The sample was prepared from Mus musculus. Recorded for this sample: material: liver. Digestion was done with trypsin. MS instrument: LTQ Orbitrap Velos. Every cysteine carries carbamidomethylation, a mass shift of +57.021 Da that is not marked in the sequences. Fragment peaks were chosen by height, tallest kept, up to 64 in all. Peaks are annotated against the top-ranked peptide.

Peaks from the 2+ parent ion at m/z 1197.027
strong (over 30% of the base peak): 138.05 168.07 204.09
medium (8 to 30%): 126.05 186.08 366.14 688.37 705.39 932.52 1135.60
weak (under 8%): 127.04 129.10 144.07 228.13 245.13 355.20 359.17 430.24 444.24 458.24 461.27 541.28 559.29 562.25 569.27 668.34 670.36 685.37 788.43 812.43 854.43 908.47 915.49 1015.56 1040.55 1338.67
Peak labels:
- 461.27: y4+
- 705.39: y6+ +PF
- 228.13: b2+ +VQ
- 685.37: b6+
- 129.10: y1-H2O+
- 444.24: y4-NH3+
- 688.37: y6-NH3+
- 569.27: b5-NH3+
- 668.34: b6-NH3+
- 138.05: ox HexNAc fragment
- 144.07: ox HexNAc fragment
- 168.07: ox HexNAc-2H2O
- 186.08: ox HexNAc-H2O
- 204.09: ox HexNAc
- 366.14: ox HexHexNAc
- 932.52: Y0+
- 1135.60: Y1+
- 1338.67: Y2+
- 245.13: PF internal
- 359.17: PFN internal
- 458.24: PFNV internal
- 559.29: PFNVT internal
Sequences that fit: {"VQPFN[+1460.5288]VTK": "high"}
Mods: an N-glycan of composition HexNAc4Hex4 on N5
Formula: C99H161N15O52
Monoisotopic mass: 2392.0415 Da
Explained intensity: 85%
Backbone bonds with an ion: 3 of 7
Protein match: Lysosome-associated membrane glycoprotein 2 (Lamp2, P17047)
Position in protein: 357-364
Protein's organism: Mus musculus
Neutral mass: 2392.039 Da
Order not fixed by the main ion series: V1-Q2, P3-F4, N5-V6, T7-K8